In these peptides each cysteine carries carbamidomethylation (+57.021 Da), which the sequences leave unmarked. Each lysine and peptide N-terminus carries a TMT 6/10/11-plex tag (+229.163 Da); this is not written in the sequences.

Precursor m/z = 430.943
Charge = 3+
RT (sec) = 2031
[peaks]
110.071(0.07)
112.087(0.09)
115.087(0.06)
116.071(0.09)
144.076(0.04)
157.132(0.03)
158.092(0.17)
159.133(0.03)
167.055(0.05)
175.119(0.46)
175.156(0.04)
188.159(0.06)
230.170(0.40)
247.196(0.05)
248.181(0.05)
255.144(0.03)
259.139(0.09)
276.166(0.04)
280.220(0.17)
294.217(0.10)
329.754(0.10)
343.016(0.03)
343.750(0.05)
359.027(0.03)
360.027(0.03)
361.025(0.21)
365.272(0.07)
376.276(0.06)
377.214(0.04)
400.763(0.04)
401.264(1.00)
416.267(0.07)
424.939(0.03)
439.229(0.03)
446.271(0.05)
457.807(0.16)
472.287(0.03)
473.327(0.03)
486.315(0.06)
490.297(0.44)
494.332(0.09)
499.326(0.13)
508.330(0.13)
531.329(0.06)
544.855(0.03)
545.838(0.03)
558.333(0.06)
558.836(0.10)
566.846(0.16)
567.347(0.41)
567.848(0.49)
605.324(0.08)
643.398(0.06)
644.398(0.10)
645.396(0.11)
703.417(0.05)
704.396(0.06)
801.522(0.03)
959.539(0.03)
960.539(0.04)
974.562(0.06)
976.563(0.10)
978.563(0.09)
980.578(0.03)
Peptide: KVDLTTR (prob. 99%)
Matched intensity: 49%
Bond coverage: 6 of 6
Measured neutral mass: 1289.807 Da
Residues the ladder does not order: none
Peaks accounted for:
  112.087 imm. R-NH3
  158.092 y1-NH3
  175.119 y1
  230.170 whole tag
  259.139 y2-NH3
  276.166 y2
  294.217 b1(2+)
  343.750 b2(2+)
  377.214 y3
  401.264 b3(2+)
  424.939 precursor-H2O(3+)
  457.807 b4(2+)
  472.287 y4-H2O
  490.297 y4
  499.326 b5-H2O(2+)
  508.330 b5(2+)
  605.324 y5
  704.396 y6
  801.522 b3

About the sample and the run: Digest: trypsin.